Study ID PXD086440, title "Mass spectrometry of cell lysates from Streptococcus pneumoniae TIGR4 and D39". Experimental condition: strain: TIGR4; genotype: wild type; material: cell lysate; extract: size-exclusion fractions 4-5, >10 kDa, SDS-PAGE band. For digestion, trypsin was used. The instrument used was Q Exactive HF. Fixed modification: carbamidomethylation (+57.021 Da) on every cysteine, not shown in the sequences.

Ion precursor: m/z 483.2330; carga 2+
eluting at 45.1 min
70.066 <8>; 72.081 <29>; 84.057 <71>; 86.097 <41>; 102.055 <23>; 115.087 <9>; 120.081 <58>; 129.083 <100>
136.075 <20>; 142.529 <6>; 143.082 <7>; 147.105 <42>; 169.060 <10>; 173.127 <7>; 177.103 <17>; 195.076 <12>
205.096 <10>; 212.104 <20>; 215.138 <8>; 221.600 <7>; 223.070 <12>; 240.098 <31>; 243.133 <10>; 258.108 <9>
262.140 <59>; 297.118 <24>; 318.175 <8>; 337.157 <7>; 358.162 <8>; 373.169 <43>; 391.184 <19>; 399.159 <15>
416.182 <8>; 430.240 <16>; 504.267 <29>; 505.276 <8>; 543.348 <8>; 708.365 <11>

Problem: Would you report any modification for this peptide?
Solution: No, none to report.

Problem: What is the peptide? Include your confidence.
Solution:
- EQGFLEDK 0.99

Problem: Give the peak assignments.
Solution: immonium L/I (86.097), a1 (102.055), immonium F (120.081), internal-GF-CO (177.103), internal-GF (205.096), internal-LE-CO (215.138), b2-H2O (240.098), internal-LE (243.133), b2 (258.108), y2 (262.140), b3-H2O (297.118), internal-LED (358.162), y3-H2O (373.169), y3 (391.184), y4 (504.267), y6 (708.365)

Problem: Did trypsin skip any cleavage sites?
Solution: None.

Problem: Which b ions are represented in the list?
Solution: b2.

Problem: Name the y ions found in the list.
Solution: y2, y3, y4 and y6.

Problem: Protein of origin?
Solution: Capsular polysaccharide biosynthesis protein Cps4H (cps4H, A0A0H2UNF4, Streptococcus pneumoniae), residues 42 to 49.